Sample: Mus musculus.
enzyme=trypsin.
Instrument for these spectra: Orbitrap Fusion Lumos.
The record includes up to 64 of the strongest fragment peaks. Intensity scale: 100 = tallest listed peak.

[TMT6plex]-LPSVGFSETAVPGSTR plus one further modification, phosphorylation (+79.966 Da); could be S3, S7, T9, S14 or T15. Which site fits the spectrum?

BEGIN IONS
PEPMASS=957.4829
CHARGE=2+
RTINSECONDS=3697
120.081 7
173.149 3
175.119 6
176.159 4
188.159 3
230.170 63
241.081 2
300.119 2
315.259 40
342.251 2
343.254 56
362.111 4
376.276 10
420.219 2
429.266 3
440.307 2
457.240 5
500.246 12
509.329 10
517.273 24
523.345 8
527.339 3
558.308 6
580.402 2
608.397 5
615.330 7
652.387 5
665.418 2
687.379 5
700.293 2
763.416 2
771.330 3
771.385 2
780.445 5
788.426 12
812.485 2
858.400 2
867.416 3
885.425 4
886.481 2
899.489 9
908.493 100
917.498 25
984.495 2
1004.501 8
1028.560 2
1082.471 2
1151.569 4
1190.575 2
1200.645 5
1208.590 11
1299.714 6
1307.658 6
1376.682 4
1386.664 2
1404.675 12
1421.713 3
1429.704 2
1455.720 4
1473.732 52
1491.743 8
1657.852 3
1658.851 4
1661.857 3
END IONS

Fits S3, not S7: y10+ at 1004.501, y12+ at 1208.590 and y13+ at 1307.658. A modification at S3 accounts for y8+ at 788.426, y10+ at 1004.501 and y12+ at 1208.590, whereas one at T9 does not. Agreement with y5+ at 517.273, y8+ at 788.426 and y12+ at 1208.590 is found for S3 but not for S14. So it is S3: [TMT6plex]-LPS[Phospho]VGFSETAVPGSTR.

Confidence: confident
Interpreted peaks: y1+ +R at 175.12; y4+ +GST at 420.22; y5+ +P at 517.27; y7+ +AV at 687.38; y8+ +T at 788.43; y10+ +SE at 1004.50; y11+ +F at 1151.57; y12+ +G at 1208.59; y13+ +V at 1307.66; b1+ +[TMT6plex]-L at 343.25; b2+ +P at 440.31; y5-NH3+ at 500.25; y12-H2O+ at 1190.58; y14-H3PO4+ at 1376.68; y15-H3PO4+ at 1473.73; b3-H3PO4+ at 509.33; b4-H3PO4+ at 608.40; b5-H3PO4+ at 665.42; b6-H3PO4+ at 812.49; b8-H3PO4+ at 1028.56; b10-H3PO4+ at 1200.65; b11-H3PO4+ at 1299.71; a1+ at 315.26; parent-H3PO4++ at 908.49; F immonium at 120.08; cleaved tag at 230.17